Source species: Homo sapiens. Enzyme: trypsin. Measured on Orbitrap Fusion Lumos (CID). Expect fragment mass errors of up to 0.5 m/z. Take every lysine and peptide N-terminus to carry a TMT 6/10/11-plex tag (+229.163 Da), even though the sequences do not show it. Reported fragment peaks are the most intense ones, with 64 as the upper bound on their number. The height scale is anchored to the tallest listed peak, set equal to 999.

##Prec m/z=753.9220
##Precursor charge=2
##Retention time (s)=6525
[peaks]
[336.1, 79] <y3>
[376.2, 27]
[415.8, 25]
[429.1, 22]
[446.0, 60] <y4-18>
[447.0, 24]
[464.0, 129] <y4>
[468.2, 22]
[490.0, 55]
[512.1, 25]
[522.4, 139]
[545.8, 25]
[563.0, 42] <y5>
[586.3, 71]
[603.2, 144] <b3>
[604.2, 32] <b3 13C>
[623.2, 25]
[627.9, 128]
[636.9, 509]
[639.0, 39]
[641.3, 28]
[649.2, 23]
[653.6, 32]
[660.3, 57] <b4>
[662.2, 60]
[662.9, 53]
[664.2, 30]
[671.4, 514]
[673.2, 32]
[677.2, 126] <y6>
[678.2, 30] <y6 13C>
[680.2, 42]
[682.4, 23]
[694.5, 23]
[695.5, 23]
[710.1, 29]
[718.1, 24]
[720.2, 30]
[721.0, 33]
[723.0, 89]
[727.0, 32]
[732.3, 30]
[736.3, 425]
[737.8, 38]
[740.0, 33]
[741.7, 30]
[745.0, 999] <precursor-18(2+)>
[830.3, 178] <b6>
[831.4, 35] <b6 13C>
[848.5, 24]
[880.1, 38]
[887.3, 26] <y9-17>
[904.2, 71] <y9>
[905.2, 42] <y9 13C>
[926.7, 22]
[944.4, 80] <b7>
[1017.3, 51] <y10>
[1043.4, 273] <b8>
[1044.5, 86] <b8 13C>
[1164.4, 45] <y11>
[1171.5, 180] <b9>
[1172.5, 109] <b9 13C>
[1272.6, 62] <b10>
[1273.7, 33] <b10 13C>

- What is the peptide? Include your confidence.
  #1 LFIGGLNVQTSE | confident, 99%